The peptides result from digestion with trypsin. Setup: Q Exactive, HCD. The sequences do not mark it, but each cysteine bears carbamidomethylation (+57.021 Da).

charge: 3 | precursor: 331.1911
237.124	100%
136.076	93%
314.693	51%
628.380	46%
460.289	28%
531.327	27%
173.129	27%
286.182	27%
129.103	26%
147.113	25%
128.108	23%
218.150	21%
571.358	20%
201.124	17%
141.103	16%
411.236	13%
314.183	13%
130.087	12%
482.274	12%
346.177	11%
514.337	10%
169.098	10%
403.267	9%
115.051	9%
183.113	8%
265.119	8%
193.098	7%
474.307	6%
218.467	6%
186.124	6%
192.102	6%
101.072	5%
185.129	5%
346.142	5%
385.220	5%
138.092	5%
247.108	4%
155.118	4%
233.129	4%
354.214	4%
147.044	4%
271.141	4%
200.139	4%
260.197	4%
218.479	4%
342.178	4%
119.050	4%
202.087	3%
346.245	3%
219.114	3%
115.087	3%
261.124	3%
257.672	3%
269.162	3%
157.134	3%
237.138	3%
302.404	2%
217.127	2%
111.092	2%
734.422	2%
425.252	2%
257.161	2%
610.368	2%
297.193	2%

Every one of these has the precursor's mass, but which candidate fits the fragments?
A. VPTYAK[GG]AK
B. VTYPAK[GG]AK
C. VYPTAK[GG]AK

Which one? B, VTYPAK[GG]AK. In terms of matched b and y ions, the counts are 4 for A, 7 for B and 4 for C.

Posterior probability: 0.99
Peak labels:
129.103,y1-H2O
130.087,y1-NH3
136.076,Y immonium
141.103,internal PA-CO
147.113,y1
169.098,internal PA
173.129,a2
183.113,b2-H2O
200.139,y2-H2O
201.124,b2
218.150,y2
233.129,internal YP-CO
237.124,internal TY-CO
247.108,internal TY-H2O
261.124,internal YP
265.119,internal TY
314.183,internal AK[GG]
314.693,y5(2+)
346.177,b3-H2O
385.220,internal AK[GG]A
411.236,internal PAK[GG]
460.289,y3
482.274,internal PAK[GG]A
531.327,y4
628.380,y5